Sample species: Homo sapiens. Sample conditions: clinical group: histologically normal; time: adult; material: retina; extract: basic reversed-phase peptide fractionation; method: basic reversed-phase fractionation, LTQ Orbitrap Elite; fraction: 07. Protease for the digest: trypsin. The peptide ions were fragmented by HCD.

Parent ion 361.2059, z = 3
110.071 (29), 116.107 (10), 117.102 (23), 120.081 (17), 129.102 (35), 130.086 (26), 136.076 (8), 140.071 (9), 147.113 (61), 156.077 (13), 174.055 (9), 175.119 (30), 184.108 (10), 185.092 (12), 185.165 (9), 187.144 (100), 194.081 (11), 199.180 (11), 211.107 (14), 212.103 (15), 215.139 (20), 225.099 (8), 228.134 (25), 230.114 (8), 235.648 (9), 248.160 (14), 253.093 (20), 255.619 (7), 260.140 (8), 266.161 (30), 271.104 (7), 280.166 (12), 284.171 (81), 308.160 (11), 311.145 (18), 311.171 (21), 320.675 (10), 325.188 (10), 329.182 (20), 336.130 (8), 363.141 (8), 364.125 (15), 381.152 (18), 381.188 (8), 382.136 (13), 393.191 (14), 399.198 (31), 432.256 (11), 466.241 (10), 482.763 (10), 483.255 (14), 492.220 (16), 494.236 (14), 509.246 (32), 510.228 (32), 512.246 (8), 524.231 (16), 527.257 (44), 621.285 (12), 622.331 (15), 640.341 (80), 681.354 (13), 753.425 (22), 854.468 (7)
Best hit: VQTLLQDHK - 0.70; or VQTLLQN[+0.9840]HK - 0.20
Assigned peaks under the best match:
immonium H	110.071
y1-H2O	129.102
y1-NH3	130.086
y1	147.113
internal-TL-CO	187.144
b2-NH3	211.107
internal-QT-H2O	212.103
internal-TL	215.139
internal-DH-CO	225.099
b2	228.134
internal-QT	230.114
internal-DH	253.093
y4-NH3 2+	255.619
y2-H2O	266.161
y2	284.171
b3-H2O	311.171
y5 2+	320.675
b3	329.182
internal-QDH	381.152
y3-H2O	381.188
y3	399.198
y8-H2O 2+	482.763
y8-NH3 2+	483.255
internal-LQDH	494.236
y4-H2O	509.246
y4-NH3	510.228
y4	527.257
y5-H2O	622.331
y5	640.341
y6	753.425
y7	854.468